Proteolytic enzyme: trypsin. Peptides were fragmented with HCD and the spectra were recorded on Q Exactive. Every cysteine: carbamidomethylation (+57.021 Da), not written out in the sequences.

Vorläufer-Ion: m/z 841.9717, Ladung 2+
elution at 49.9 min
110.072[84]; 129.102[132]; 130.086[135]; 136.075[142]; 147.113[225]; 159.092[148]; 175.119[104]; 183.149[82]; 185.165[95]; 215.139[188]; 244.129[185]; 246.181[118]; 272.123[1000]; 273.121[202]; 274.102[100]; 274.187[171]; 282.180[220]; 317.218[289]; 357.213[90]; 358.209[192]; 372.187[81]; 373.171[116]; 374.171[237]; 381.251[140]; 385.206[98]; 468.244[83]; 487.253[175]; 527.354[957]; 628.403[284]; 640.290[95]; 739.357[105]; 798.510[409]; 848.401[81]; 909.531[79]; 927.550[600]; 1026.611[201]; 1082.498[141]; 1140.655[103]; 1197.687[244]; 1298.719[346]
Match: GDVITGNVEGLTPIAVK
Confidence: 0.99
Formula: C74H127N19O25 | Calculated mass: 1681.9251 Da | Precursor error: +2.3 ppm | Intensity explained: 78% | Cleavages seen: 12 of 16 | Measured neutral mass: 1681.929 Da
Marked peaks:
129.102	y1-H2O
130.086	y1-NH3
147.113	y1
215.139	int. IT
244.129	a3
246.181	y2
272.123	b3
273.121	int. TGN
282.180	int. PIA
317.218	y3
357.213	a4
372.187	int. TGNV
381.251	int. PIAV
385.206	b4
468.244	b5-H2O
527.354	y5
628.403	y6
640.290	b7-NH3
739.357	b8-NH3
798.510	y8
909.531	y9-H2O
927.550	y9
1026.611	y10
1140.655	y11
1197.687	y12
1298.719	y13